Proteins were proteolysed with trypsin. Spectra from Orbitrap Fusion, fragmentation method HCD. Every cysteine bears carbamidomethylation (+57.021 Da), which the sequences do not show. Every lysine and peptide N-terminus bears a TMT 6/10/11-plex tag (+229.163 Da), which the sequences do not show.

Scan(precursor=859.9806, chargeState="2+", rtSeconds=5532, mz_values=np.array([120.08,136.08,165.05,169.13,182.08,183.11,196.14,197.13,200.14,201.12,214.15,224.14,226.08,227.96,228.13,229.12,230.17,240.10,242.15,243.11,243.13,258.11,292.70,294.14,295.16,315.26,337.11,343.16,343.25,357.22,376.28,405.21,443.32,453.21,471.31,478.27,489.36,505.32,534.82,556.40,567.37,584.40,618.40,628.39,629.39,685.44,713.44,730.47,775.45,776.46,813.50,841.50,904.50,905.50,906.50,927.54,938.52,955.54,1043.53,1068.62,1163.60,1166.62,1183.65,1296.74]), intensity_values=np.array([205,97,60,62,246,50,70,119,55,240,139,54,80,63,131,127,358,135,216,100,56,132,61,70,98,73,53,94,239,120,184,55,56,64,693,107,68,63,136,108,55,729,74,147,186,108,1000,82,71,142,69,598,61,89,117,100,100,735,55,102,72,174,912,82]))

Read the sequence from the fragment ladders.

For precursor m/z 859.9806 and charge 2+: neutral mass 1717.947 Da.

b ions: N-terminus first, starting mass one proton (1.007):
b1 343.25: +342.24 = L/I with the terminal +229.16
b2 471.31: +128.06 = Q
b3 584.40: +113.09 = L/I
b4 713.44: +129.04 = E
b5 841.50: +128.06 = Q
b6 955.54: +114.04 = N
b7 1068.62: +113.08 = L/I
b8 1183.65: +115.03 = D
b9 1296.74: +113.09 = L/I
How far from the last b ion to MH+ minus water? 404.20 = unidentified residues

These steps get as far as LQLEQNLDL<404.20>, leaving the gaps open. Any L could be I.

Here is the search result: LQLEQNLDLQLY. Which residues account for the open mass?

404.20 Da is QLY, whose residues add up to 404.206.
Peptide mass: 1717.945 Da (calculated).

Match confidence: 99%
Ion assignments: 713.44: b4 | 1183.65: b8 | 955.54: b6 | 584.40: b3 | 471.31: b2 | 841.50: b5 | 230.17: whole tag | 182.08: y1 | 201.12: internal LD-CO | 343.25: b1 | 242.15: internal QL | 1166.62: b8-NH3 | 214.15: internal QL-CO | 240.10: internal EQ-H2O | 258.11: internal EQ | 228.13: internal NL | 229.12: internal LD | 556.40: a3 | 685.44: a4 | 1068.62: b7 | 938.52: b6-NH3 | 927.54: a6 | 243.11: internal QN | 295.16: y2 | 136.08: Y immonium | 343.16: internal NLD | 1296.74: b9 | 315.26: a1 | 813.50: a5 | 443.32: a2 | 243.13: internal LE | 405.21: y3-H2O | 200.14: internal NL-CO | 567.37: b3-NH3